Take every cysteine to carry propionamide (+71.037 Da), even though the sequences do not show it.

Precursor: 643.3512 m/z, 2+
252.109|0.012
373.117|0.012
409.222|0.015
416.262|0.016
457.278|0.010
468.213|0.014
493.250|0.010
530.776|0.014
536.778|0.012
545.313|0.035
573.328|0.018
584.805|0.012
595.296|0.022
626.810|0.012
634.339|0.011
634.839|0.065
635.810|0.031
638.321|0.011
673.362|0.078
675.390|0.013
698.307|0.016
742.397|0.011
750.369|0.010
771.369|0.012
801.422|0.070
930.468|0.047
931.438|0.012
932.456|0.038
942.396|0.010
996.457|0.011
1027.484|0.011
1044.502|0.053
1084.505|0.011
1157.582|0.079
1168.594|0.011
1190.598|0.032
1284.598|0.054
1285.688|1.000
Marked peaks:
416.262	y3
545.313	y4
634.339	precursor-H2O^2+
634.839	precursor-NH3^2+
673.362	y5
801.422	y6
930.468	y7
1027.484	y8-NH3
1044.502	y8
1157.582	y9
1285.688	precursor
What it could be:
#1 KLNEQQELQR (99%)
Modified residues: none
Monoisotopic mass: 1284.6786 Da
Share of listed intensity explained: 77%
Cleavages seen: 7 of 9
Taxon: Homo sapiens
Neutral mass: 1284.688 Da
Order not fixed by the main ion series: L8-R10

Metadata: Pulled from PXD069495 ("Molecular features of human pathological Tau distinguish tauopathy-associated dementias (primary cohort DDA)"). Origin (species): Homo sapiens. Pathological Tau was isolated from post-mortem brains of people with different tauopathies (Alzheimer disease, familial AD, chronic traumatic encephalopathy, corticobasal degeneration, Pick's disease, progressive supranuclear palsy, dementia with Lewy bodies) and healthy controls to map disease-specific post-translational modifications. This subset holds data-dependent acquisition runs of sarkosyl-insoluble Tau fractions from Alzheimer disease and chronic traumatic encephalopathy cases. Conditions of this sample: material: cerebral cortex; clinical group: chronic traumatic encephalopathy; extract: sarkosyl-insoluble fraction. Proteins were digested with trypsin. Data were collected on timsTOF Pro.